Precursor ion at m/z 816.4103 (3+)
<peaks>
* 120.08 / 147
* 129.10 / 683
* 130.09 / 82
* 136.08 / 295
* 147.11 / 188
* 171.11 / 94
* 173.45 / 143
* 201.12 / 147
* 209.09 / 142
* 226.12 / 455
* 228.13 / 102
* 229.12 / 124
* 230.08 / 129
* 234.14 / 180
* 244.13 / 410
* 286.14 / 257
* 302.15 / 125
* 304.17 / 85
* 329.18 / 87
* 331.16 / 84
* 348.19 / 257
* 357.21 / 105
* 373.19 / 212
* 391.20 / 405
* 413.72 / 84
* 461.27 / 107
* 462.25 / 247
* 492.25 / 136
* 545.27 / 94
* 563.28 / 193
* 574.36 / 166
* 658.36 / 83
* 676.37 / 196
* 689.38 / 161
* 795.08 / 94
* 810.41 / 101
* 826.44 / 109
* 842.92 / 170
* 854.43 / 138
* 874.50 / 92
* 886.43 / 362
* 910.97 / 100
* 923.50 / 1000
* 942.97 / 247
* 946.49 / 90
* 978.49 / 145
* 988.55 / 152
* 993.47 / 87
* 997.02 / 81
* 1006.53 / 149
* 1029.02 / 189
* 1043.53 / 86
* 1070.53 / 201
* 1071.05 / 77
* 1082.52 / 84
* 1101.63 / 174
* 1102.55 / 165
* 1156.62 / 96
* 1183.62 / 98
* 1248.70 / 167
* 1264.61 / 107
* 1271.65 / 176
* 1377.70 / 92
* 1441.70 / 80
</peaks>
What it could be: {"DKFTALSGSVEELM[+15.9949]PHDLINSK": "confident, 99%"}
Molecular formula: C106H171N27O37S; Calculated mass: 2446.2050 Da; Share of listed intensity explained: 77%; Bonds covered: 17 of 21; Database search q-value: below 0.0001; Species: Sulfurospirillum multivorans; Observed mass: 2446.209 Da
Fragment assignments: imm. F = 120.08; y1-H2O = 129.10; y1-NH3 = 130.09; y1 = 147.11; LS internal = 201.12; b2-H2O = 226.12; IN internal = 228.13; VE internal = 229.12; y2 = 234.14; b2 = 244.13; ALSG internal = 329.18; y3-NH3 = 331.16; y3 = 348.19; b3-H2O = 373.19; b3 = 391.20; y7²⁺ = 413.72; y4 = 461.27; y8²⁺ = 462.25; b4 = 492.25; b5-H2O = 545.27; b5 = 563.28; y5 = 574.36; b6-H2O = 658.36; b6 = 676.37; y6 = 689.38; p-CH4SO³⁺ = 795.08; p-H2O³⁺ = 810.41; y7 = 826.44; y15²⁺ = 842.92; y16-CH4SO²⁺ = 854.43; y16²⁺ = 886.43; y17-CH4SO²⁺ = 910.97; y8 = 923.50; y17²⁺ = 942.97; y18-CH4SO²⁺ = 946.49; y18²⁺ = 978.49; y19-CH4SO²⁺ = 997.02; b10 = 1006.53; y19²⁺ = 1029.02; y9 = 1070.53; y20²⁺ = 1102.55; y10 = 1183.62; b12 = 1264.61; b13 = 1377.70; y12 = 1441.70

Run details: Species listed for the study: Sulfurospirillum multivorans and Sulfurospirillum cavolei NBRC 109482. Proteolysis was carried out with trypsin. For these measurements the instrument was Orbitrap Fusion and fragmentation was done by HCD.